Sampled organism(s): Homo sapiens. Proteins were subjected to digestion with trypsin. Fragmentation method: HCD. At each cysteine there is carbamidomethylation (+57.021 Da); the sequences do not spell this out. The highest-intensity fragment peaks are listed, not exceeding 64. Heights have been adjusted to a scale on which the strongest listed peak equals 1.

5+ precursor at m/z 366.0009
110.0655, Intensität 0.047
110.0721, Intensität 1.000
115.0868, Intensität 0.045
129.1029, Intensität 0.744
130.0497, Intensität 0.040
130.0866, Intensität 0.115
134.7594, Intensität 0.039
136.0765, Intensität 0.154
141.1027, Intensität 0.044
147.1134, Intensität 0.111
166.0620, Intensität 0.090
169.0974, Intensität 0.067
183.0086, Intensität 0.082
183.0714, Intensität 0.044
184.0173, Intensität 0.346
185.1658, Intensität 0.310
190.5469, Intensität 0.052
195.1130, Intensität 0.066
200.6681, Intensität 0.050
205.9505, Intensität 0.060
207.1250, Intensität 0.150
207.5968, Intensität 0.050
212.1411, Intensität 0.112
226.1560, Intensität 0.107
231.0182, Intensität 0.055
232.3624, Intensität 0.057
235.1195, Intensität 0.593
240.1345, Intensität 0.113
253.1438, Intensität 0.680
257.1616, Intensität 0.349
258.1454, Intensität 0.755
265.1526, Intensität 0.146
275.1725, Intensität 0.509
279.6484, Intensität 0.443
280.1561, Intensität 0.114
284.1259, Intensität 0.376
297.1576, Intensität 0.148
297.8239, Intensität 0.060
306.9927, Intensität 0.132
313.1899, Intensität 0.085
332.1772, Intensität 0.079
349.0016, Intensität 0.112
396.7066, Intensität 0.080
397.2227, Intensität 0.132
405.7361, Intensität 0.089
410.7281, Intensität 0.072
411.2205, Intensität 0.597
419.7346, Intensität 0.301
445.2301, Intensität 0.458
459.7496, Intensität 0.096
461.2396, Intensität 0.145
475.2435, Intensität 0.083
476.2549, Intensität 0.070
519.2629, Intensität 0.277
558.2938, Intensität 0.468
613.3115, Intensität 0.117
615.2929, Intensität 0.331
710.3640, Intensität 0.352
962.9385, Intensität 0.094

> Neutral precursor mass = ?
Using (m/z − 1.00728) × 5, the mass is 1824.968 Da.

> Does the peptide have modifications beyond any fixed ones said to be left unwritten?
No.

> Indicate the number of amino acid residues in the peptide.
16 residues long.

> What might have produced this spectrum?
#1 KPSKYPHVPPHPADQK - almost certain

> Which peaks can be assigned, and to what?
110.0721 is immonium H, 129.1029 is y(1)-H2O, 130.0866 is y(1)-NH3, 136.0765 is immonium Y, 141.1027 is internal PA-CO, 147.1134 is y(1), 169.0974 is internal PA, 195.1130 is internal PP, 207.1250 is internal PH-CO, 212.1411 is b(4)-H2O^2, 226.1560 is b(2), 235.1195 is internal PH, 257.1616 is y(2)-H2O, 258.1454 is y(2)-NH3, 275.1725 is y(2), 279.6484 is y(5)^2, 280.1561 is b(7)^3, 284.1259 is internal PAD, 297.1576 is y(8)^3, 313.1899 is b(3), 396.7066 is y(7)^2, 410.7281 is b(7)-H2O^2, 411.2205 is b(7)-NH3^2, 419.7346 is b(7)^2, 445.2301 is y(8)^2, 461.2396 is y(4), 476.2549 is internal PSKY, 558.2938 is y(5), 615.2929 is internal PPHPAD, 710.3640 is internal PSKYPH

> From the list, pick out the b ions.
b2, b3 and b7.

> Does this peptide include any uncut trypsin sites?
Total missed: 1 (after K4).